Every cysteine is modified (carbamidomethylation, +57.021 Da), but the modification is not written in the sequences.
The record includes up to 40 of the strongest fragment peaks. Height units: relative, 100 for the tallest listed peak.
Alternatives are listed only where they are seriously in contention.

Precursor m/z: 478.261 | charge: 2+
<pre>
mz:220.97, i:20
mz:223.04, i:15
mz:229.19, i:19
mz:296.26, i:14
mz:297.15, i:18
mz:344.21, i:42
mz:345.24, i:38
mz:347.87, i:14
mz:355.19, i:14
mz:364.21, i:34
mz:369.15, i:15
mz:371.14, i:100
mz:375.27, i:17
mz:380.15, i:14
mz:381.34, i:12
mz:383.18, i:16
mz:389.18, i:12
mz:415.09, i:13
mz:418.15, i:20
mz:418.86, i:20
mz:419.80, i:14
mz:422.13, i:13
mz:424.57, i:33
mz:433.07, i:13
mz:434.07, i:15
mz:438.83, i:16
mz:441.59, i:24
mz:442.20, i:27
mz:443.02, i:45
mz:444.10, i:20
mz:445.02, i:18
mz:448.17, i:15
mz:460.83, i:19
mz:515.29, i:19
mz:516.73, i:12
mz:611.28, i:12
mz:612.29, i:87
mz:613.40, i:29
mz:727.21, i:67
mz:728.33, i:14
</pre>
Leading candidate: LDDPGIGLR - 99%
Formula: C41H70N12O14
Calculated mass: 954.5134 Da
Protein match: Copper resistance protein A (copA-II, Q88C03)
Position in protein: 520-528
Taxon: Pseudomonas putida
Precursor neutral mass: 954.507 Da
Residues the ladder does not order: L1-D2, G5-I6, G7-R9
Fragment annotation:
<pre>
mz:220.97, i:20, ann:n/a
mz:223.04, i:15, ann:n/a
mz:229.19, i:19, ann:b2
mz:296.26, i:14, ann:n/a
mz:297.15, i:18, ann:n/a
mz:344.21, i:42, ann:b3
mz:345.24, i:38, ann:n/a
mz:347.87, i:14, ann:n/a
mz:355.19, i:14, ann:n/a
mz:364.21, i:34, ann:y7^2+
mz:369.15, i:15, ann:n/a
mz:371.14, i:100, ann:n/a
mz:375.27, i:17, ann:n/a
mz:380.15, i:14, ann:n/a
mz:381.34, i:12, ann:n/a
mz:383.18, i:16, ann:n/a
mz:389.18, i:12, ann:n/a
mz:415.09, i:13, ann:n/a
mz:418.15, i:20, ann:n/a
mz:418.86, i:20, ann:n/a
mz:419.80, i:14, ann:n/a
mz:422.13, i:13, ann:n/a
mz:424.57, i:33, ann:n/a
mz:433.07, i:13, ann:n/a
mz:434.07, i:15, ann:n/a
mz:438.83, i:16, ann:n/a
mz:441.59, i:24, ann:n/a
mz:442.20, i:27, ann:n/a
mz:443.02, i:45, ann:n/a
mz:444.10, i:20, ann:n/a
mz:445.02, i:18, ann:n/a
mz:448.17, i:15, ann:n/a
mz:460.83, i:19, ann:n/a
mz:515.29, i:19, ann:y5
mz:516.73, i:12, ann:n/a
mz:611.28, i:12, ann:b6
mz:612.29, i:87, ann:y6
mz:613.40, i:29, ann:y6 M+1
mz:727.21, i:67, ann:y7
mz:728.33, i:14, ann:y7 M+1
</pre>

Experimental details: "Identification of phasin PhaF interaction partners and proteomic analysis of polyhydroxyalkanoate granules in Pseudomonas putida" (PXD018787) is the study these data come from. Source organism: Pseudomonas putida KT2440. The study identifies proteins interacting with the PHA granule phasin PhaF in Pseudomonas putida KT2440 by His6-PhaF pull-down compared with no-bait controls on Ni-Sepharose. Separately, the PHA granule-associated proteome was determined using granules isolated by glycerol or sucrose gradient methods from cells grown under nitrogen-limited, PHA-accumulating conditions. The sample: strain: KT2440; material: PHA granules; medium: M63 nitrogen-limited minimal medium with 15 mM sodium octanoate; time: 24 hours; extract: glycerol gradient granule isolation. Proteolytic enzyme: trypsin. The peptide ions were fragmented by CID; the mass spectrometer was LTQ Orbitrap Velos. The fragment scans are low resolution (about ±0.5 m/z).